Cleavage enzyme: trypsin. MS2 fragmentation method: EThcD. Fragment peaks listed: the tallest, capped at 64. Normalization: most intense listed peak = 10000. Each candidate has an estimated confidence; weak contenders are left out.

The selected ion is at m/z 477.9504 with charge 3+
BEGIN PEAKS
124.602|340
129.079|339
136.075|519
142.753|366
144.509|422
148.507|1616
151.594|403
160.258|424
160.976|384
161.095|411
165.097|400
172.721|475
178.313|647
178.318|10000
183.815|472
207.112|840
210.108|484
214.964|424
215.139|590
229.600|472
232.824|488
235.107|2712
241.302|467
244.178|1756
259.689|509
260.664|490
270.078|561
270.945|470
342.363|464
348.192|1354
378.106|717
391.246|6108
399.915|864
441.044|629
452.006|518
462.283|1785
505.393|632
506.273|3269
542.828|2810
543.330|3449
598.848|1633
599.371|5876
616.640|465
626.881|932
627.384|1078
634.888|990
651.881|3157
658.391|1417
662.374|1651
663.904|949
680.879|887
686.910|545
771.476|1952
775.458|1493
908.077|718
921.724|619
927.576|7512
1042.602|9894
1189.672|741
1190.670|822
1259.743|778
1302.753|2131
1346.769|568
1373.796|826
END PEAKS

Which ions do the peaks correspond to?
542.828 y9^2, 599.371 y10^2 +L, 399.915 y10^3, 634.888 y11^2 +A, 244.178 z2 +IK, 391.246 z3 +F, 506.273 z4 +D, 662.374 z5 +R, 775.458 z6 +I, 626.881 z11^2, 235.107 b2 +YA, 348.192 b3 +L, 658.391 c6, 771.476 c7 +I, 927.576 c8 +R, 1042.602 c9 +D, 1189.672 c10 +F, 1302.753 c11 +I, 651.881 c11^2, 207.112 a2, 136.075 imm. Y, 543.330 y9^2 13C, 627.384 z11^2 13C, 1190.670 c10 13C

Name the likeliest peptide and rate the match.
YALPPVIRDFIK
How sure: high